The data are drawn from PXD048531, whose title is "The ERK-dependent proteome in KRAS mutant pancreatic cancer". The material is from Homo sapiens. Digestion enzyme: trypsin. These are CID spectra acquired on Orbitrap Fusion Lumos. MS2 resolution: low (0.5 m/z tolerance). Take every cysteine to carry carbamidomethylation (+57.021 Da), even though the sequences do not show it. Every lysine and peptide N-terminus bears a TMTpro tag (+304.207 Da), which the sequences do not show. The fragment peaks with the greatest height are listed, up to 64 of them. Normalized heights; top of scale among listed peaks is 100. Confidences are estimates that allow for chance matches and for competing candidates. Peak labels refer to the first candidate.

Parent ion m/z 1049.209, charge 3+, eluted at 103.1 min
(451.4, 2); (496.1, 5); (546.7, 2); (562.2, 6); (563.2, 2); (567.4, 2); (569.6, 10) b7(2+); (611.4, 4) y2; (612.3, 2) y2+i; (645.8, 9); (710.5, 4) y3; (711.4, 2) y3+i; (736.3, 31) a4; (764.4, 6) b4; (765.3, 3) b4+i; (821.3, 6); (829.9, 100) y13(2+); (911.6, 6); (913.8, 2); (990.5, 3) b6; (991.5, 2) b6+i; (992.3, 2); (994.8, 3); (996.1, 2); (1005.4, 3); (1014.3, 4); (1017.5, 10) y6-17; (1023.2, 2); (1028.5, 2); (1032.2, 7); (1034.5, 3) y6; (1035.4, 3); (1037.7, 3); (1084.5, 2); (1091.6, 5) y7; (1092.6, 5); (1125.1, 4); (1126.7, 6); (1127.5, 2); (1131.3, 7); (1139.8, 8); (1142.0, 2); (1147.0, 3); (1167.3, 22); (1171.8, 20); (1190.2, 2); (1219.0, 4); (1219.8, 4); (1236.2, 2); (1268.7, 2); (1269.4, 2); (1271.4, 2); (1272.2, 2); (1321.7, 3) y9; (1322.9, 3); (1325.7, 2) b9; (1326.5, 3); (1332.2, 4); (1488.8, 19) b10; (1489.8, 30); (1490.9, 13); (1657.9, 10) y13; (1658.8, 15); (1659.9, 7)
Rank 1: FTPNPEFSTYPPAATEGPNIVCK
Confidence: 99%
PTMs: only the fixed ones
Calculated mass: 3144.6087 Da
Matched intensity: 46%
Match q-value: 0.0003
Protein match: E3 ubiquitin-protein ligase RNF34 (RNF34, Q969K3)
Position in protein: 41-63
Taxon: Homo sapiens
Neutral mass: 3144.605 Da
Order taken from the database: F1-N4, P5-E6, S8-T9, P11-A14, T15-E16, P18-I20, C22-K23